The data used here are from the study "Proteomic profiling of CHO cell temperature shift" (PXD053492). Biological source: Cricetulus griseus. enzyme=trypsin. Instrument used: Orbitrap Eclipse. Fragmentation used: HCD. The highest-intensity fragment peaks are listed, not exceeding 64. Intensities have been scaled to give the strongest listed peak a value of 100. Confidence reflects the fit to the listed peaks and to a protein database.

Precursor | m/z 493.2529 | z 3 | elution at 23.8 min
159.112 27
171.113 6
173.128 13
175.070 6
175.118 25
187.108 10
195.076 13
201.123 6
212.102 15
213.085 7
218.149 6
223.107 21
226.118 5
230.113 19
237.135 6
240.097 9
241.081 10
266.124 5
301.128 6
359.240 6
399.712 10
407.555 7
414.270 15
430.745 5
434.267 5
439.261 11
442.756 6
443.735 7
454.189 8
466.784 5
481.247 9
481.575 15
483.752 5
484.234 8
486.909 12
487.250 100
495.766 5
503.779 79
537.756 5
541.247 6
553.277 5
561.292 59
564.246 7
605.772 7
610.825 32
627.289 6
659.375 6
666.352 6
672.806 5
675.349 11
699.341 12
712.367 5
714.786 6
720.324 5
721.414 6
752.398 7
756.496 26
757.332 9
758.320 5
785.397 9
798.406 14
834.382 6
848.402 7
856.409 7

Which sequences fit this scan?
QEVDERPQHALR
Assignment confidence: near certain, 99%

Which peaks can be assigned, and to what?
487.250 [precursor-H2O³⁺]; 503.779 [y8²⁺]; 561.292 [y9²⁺]; 610.825 [y10²⁺]; 175.118 [y1]; 230.113 [a2]; 439.261 [y7²⁺]; 675.349 [y11²⁺]; 241.081 [b2-NH3]; 240.097 [b2-H2O]; 454.189 [b4-H2O]; 407.555 [y10³⁺]; 721.414 [y6]; 666.352 [y11-H2O²⁺]; 359.240 [y3]; 226.118 [internal-PQ]; 430.745 [y7-NH3²⁺]; 266.124 [internal-QH]